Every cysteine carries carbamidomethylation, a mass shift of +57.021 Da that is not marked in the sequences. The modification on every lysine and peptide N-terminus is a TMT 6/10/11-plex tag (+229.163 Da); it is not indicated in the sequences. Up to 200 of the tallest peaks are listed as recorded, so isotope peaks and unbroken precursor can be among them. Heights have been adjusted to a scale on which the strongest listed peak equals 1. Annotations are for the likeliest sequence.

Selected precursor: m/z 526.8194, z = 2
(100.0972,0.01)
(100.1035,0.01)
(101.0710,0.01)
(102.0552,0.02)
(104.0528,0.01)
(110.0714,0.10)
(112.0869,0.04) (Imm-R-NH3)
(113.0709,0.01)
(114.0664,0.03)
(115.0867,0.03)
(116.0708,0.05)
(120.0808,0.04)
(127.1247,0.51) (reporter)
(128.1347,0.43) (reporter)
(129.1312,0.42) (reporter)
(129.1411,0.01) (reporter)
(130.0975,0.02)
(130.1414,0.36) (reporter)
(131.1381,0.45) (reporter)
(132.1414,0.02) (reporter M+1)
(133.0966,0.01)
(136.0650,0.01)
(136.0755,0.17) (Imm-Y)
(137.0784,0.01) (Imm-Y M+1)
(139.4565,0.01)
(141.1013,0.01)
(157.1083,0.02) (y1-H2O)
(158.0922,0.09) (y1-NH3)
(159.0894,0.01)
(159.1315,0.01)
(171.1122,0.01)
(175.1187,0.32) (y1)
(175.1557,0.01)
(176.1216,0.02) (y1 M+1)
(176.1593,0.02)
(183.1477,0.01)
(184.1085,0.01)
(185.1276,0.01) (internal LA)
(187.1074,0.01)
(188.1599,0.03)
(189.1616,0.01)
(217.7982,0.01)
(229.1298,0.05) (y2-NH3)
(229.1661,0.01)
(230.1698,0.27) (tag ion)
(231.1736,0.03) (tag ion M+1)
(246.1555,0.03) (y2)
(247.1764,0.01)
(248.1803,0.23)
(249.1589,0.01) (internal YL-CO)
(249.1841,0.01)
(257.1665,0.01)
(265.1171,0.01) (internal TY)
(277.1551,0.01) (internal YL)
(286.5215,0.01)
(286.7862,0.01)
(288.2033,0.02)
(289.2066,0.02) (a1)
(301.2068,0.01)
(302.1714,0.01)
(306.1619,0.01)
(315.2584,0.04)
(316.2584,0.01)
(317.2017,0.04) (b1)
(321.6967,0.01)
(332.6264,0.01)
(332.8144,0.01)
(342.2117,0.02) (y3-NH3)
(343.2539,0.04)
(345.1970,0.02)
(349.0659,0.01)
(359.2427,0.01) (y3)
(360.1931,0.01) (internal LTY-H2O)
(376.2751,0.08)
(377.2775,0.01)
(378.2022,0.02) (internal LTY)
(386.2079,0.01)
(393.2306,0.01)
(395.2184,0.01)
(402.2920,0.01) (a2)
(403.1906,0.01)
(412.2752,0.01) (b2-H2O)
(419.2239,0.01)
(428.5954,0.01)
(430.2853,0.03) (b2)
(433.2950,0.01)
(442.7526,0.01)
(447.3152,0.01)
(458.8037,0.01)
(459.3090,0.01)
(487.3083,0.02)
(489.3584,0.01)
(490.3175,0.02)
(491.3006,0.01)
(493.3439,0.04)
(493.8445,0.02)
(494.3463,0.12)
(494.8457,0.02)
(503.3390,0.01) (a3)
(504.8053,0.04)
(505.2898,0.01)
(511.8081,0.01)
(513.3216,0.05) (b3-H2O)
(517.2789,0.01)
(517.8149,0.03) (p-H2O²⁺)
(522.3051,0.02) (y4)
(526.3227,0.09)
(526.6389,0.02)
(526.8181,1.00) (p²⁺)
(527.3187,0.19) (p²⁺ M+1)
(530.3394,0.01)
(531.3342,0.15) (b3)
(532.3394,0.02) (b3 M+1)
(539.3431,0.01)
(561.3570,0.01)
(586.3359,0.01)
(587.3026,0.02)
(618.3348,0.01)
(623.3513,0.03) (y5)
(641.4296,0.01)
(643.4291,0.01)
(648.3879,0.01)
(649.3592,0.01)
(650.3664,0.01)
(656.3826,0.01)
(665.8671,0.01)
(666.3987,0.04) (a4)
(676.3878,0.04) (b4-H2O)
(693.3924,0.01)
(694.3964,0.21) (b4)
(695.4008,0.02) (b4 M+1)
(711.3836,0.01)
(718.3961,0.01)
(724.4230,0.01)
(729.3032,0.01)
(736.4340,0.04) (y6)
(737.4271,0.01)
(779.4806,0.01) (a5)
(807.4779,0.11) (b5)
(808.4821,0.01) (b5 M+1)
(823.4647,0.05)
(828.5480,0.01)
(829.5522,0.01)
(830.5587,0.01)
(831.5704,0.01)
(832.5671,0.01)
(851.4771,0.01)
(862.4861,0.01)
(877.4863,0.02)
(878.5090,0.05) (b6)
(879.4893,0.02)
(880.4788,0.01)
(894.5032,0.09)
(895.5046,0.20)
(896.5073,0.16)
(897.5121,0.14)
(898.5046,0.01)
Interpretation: SLTYLAR - confident
Chemical formula: C45[13C]4H82N11[15N]O13
Mass error: +1.3 ppm
Cleavages seen: 6 of 6
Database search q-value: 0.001
Taxon: Gallus gallus
Precursor neutral mass: 1051.624 Da

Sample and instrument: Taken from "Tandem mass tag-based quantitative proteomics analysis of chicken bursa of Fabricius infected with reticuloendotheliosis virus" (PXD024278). The analysed material came from Gallus gallus. Sample details: strain: specific-pathogen-free chicken; material: bursa of Fabricius; fraction: 8. Digestion protease: trypsin. Acquisition details: instrument Q Exactive Plus, fragmentation HCD.